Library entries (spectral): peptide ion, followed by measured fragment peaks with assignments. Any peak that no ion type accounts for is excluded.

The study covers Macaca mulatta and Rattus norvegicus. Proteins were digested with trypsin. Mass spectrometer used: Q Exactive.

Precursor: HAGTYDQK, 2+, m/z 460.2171
{"mz": 84.045, "int": 84} imm. Q-NH3
{"mz": 84.081, "int": 294} imm. K-NH3
{"mz": 88.040, "int": 54} imm. D
{"mz": 101.071, "int": 121} imm. Q
{"mz": 110.071, "int": 999} imm. H
{"mz": 129.102, "int": 500} y1-H2O
{"mz": 130.086, "int": 173} y1-NH3
{"mz": 136.075, "int": 66} imm. Y
{"mz": 147.112, "int": 257} y1
{"mz": 181.108, "int": 288} a2
{"mz": 209.103, "int": 670} b2
{"mz": 248.114, "int": 66} b3-H2O
{"mz": 257.160, "int": 219} y2-H2O
{"mz": 258.144, "int": 569} y2-NH3
{"mz": 266.124, "int": 28} b3
{"mz": 275.171, "int": 151} y2
{"mz": 349.161, "int": 58} b4-H2O
{"mz": 367.171, "int": 55} b4
{"mz": 502.241, "int": 31} a5
{"mz": 530.233, "int": 95} b5
{"mz": 627.251, "int": 108} b6-H2O
{"mz": 645.260, "int": 376} b6
{"mz": 711.328, "int": 143} y6
{"mz": 782.366, "int": 118} y7
Conf.: 0.99

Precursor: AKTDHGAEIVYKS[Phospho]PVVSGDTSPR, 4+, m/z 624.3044
{"mz": 187.108, "int": 42} int VS
{"mz": 197.128, "int": 42} int PV
{"mz": 200.138, "int": 54} b2
{"mz": 255.145, "int": 82} y2-NH3
{"mz": 272.172, "int": 80} y2
{"mz": 292.165, "int": 140} int YK
{"mz": 359.203, "int": 102} y3
{"mz": 364.125, "int": 46} int S[Phospho]PV
{"mz": 405.691, "int": 104} b8^2+
{"mz": 460.250, "int": 455} y4
{"mz": 462.231, "int": 105} b9^2+
{"mz": 511.767, "int": 52} b10^2+
{"mz": 542.274, "int": 45} y11-H3PO4^2+
{"mz": 553.271, "int": 57} b5
{"mz": 575.276, "int": 178} y5
{"mz": 632.298, "int": 360} y6
{"mz": 681.331, "int": 52} b7
{"mz": 691.857, "int": 64} b13-H3PO4^2+
{"mz": 701.317, "int": 58} y7-H2O
{"mz": 719.329, "int": 999} y7
{"mz": 789.915, "int": 117} b15-H3PO4^2+
{"mz": 810.373, "int": 210} b8
{"mz": 818.397, "int": 367} y8
{"mz": 923.455, "int": 201} b9
{"mz": 1014.516, "int": 140} y10
{"mz": 1022.523, "int": 173} b10
{"mz": 1083.542, "int": 143} y11-H3PO4
{"mz": 1185.591, "int": 149} b11
{"mz": 1313.688, "int": 64} b12
Conf.: 0.99

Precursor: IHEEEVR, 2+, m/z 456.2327
{"mz": 72.081, "int": 97} imm. V
{"mz": 84.045, "int": 57} imm. E-H2O
{"mz": 86.097, "int": 210} imm. L/I
{"mz": 102.055, "int": 33} imm. E
{"mz": 110.071, "int": 501} imm. H
{"mz": 158.092, "int": 52} y1-NH3
{"mz": 175.118, "int": 158} y1
{"mz": 223.155, "int": 141} a2
{"mz": 239.113, "int": 17} int HE-CO
{"mz": 251.150, "int": 399} b2
{"mz": 257.159, "int": 27} y2-NH3
{"mz": 267.108, "int": 89} int HE
{"mz": 274.187, "int": 339} y2
{"mz": 380.190, "int": 54} b3
{"mz": 399.690, "int": 999} y6^2+
{"mz": 403.230, "int": 60} y3
{"mz": 525.194, "int": 74} int HEEE
{"mz": 532.271, "int": 225} y4
{"mz": 643.303, "int": 73} y5-H2O
{"mz": 661.313, "int": 714} y5
{"mz": 798.366, "int": 72} y6
Conf.: 0.99

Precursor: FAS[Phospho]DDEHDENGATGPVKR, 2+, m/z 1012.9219
{"mz": 175.119, "int": 231} y1
{"mz": 518.188, "int": 68} b5-H3PO4
{"mz": 556.353, "int": 75} y5
{"mz": 640.822, "int": 40} y12^2+
{"mz": 647.231, "int": 54} b6-H3PO4
{"mz": 657.401, "int": 68} y6
{"mz": 705.345, "int": 63} y13^2+
{"mz": 762.853, "int": 90} y14^2+
{"mz": 784.290, "int": 25} b7-H3PO4
{"mz": 785.461, "int": 63} y8
{"mz": 820.369, "int": 82} y15^2+
{"mz": 854.877, "int": 225} y16-H3PO4^2+
{"mz": 890.382, "int": 37} y17-H3PO4^2+
{"mz": 899.315, "int": 69} b8-H3PO4
{"mz": 899.504, "int": 91} y9
{"mz": 939.405, "int": 43} y17^2+
{"mz": 963.931, "int": 999} precursor-H3PO4^2+
{"mz": 1028.353, "int": 38} b9-H3PO4
{"mz": 1028.547, "int": 134} y10
{"mz": 1143.579, "int": 143} y11
{"mz": 1280.644, "int": 92} y12
{"mz": 1409.664, "int": 49} y13
Conf.: 0.99